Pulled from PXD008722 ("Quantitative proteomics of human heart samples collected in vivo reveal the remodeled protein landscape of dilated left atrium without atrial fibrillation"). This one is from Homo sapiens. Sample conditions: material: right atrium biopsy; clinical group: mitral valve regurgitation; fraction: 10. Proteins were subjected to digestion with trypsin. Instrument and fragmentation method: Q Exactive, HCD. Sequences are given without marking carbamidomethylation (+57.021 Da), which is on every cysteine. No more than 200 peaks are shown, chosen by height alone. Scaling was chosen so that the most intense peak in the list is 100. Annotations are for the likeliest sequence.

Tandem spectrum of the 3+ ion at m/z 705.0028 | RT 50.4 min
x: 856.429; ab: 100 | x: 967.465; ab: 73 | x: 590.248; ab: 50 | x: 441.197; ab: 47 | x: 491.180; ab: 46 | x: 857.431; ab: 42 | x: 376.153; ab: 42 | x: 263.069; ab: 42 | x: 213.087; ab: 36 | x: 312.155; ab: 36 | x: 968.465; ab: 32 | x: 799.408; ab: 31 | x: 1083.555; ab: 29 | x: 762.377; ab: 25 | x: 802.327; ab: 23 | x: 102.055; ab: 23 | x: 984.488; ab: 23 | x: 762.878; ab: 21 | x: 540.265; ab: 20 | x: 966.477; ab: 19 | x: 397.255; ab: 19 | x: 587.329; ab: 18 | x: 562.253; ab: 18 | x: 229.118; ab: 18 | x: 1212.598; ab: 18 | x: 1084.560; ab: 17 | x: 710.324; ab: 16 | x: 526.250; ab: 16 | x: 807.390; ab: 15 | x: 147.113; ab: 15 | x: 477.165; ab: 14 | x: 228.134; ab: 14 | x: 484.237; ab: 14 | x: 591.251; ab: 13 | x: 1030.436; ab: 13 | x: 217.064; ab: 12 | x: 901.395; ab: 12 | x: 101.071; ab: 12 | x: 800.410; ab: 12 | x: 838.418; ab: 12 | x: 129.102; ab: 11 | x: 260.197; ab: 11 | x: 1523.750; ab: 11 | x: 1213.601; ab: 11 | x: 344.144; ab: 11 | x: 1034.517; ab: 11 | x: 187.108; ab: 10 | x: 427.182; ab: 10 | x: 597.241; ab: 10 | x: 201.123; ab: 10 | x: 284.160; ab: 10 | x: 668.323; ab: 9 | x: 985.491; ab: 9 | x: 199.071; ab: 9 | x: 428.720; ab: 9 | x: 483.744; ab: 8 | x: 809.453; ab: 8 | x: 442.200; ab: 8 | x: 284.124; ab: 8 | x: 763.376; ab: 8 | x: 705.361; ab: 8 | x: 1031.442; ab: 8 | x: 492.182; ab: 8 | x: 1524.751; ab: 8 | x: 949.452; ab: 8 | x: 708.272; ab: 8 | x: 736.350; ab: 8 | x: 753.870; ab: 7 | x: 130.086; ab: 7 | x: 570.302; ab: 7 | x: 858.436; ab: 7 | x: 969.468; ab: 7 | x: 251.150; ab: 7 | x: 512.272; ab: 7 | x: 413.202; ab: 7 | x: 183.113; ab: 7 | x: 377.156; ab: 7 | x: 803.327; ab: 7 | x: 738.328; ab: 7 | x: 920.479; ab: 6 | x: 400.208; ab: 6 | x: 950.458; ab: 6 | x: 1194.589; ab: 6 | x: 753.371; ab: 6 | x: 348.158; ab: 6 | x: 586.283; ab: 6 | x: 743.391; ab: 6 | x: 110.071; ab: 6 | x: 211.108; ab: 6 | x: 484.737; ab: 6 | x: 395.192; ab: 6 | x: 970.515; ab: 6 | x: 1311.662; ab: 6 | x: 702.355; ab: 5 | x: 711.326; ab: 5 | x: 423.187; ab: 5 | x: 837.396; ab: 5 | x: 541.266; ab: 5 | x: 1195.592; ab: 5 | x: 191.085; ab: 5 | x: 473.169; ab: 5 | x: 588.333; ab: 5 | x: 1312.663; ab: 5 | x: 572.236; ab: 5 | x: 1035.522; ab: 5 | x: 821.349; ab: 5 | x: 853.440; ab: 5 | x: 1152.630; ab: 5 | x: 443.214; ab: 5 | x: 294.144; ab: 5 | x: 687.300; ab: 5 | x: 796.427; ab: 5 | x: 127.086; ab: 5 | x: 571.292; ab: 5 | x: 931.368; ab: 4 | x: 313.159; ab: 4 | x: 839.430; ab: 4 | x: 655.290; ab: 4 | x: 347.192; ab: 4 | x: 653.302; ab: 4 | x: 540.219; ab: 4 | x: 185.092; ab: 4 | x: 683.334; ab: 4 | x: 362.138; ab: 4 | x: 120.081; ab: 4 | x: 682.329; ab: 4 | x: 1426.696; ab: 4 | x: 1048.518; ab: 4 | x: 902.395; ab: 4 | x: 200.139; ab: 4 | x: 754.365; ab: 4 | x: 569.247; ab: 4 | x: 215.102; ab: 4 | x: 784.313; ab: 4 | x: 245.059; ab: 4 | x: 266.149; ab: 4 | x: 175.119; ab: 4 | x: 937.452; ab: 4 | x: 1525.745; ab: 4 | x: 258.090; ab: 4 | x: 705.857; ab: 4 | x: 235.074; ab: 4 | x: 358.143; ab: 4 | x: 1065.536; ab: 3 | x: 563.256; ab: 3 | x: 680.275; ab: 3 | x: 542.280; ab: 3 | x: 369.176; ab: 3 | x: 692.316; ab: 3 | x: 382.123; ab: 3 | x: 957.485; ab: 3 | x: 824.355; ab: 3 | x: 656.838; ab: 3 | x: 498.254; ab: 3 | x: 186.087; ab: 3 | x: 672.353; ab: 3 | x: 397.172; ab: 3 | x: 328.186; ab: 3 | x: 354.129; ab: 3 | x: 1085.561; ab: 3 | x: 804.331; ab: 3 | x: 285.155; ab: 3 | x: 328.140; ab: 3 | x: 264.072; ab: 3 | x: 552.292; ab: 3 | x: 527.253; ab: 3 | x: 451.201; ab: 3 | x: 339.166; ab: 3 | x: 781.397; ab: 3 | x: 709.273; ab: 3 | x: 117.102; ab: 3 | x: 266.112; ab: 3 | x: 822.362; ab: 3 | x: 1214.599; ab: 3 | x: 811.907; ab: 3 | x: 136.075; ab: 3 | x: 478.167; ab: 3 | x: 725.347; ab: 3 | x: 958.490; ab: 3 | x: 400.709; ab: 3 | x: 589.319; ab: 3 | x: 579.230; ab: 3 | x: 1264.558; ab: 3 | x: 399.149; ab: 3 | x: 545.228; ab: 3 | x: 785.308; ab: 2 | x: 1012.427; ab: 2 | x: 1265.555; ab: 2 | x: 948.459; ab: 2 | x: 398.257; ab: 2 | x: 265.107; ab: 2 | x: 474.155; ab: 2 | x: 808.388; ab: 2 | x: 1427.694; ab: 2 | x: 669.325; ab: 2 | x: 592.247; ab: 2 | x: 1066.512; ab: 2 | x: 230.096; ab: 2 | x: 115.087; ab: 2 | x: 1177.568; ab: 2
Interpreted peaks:
y1	147.113
y2	260.197
y3	397.255
y4	587.329
y5	702.355
y6	799.408
y6++	400.208
y7	856.429
y7++	428.720
y8	984.488
y9	1083.555
y9++	542.280
y10	1212.598
y11	1311.662
y12	1426.696
y13	1523.750
y13++	762.377
y14++	811.907
b2	263.069
b3	376.153
b4	491.180
b5	590.248
b6	687.300
b7	802.327
b8	901.395
b9	1030.436
y1-H2O	129.102
y1-NH3	130.086
y4-NH3	570.302
y6-H2O	781.397
y7-H2O	838.418
y8-H2O	966.477
y8-NH3	967.465
y8-H2O++	483.744
y8-NH3++	484.237
y9-H2O	1065.536
y10-H2O	1194.589
y13-H2O++	753.371
y13-NH3++	753.870
b2-CH4SO	199.071
b2-H2O	245.059
b3-CH4SO	312.155
b3-H2O	358.143
b4-CH4SO	427.182
b4-H2O	473.169
b5-CH4SO	526.250
b5-H2O	572.236
b7-CH4SO	738.328
b7-H2O	784.313
b8-CH4SO	837.396
b9-H2O	1012.427
a2	235.074
a3	348.158
a5	562.253
internal PD-CO	185.092
internal QG	186.087
internal DV-CO	187.108
internal VQ-CO	200.139
internal DI-CO	201.123
internal PD	213.087
internal DV	215.102
internal VQ	228.134
internal DI	229.118
internal HL	251.150
internal VQG	285.155
internal W(+3.99)H	328.140
internal IDV	328.186
internal DID	344.144
internal PDVE	441.197
internal DIDV	443.214
internal PDW(+3.99)H	540.219
internal PDVEV	540.265
internal PDW(+3.99)HL	653.302
internal PDVEVQ	668.323
Q immonium	101.071
E immonium	102.055
H immonium	110.071
b2 iso1	264.072
b3-CH4SO iso1	313.159
b3 iso1	377.156
y3 iso1	398.257
y6++ iso1	400.709
internal PDVE iso1	442.200
y8-NH3++ iso1	484.737
b4 iso1	492.182
b5-CH4SO iso1	527.253
internal PDVEV iso1	541.266
a5 iso1	563.256
y4 iso1	588.333
b5 iso1	591.251
internal PDVEVQ iso1	669.325
y13-NH3++ iso1	754.365
y13++ iso1	762.878
y13++ iso2	763.376
y6 iso1	800.410
b7 iso1	803.327
b7 iso2	804.331
y7 iso1	857.431
y7 iso2	858.436
b8 iso1	902.395
y8-NH3 iso1	968.465
y8-NH3 iso2	969.468
y8 iso1	985.491
b9 iso1	1031.442
y9 iso1	1084.560
y9 iso2	1085.561
y10-H2O iso1	1195.592
y10 iso1	1213.601
y10 iso2	1214.599
y11 iso1	1312.663
y12 iso1	1427.694
y13 iso1	1524.751
y13 iso2	1525.745
Proposed peptide: M(+15.99)DIDVPDVEVQGPDW(+3.99)HLK, fairly high, 90%
Chemical formula: C92H141N23O32S; Monoisotopic mass: 2111.9834 Da; Mass error: +1.5 ppm; Share of listed intensity explained: 77%; Bond coverage: 16 of 17; Organism: Homo sapiens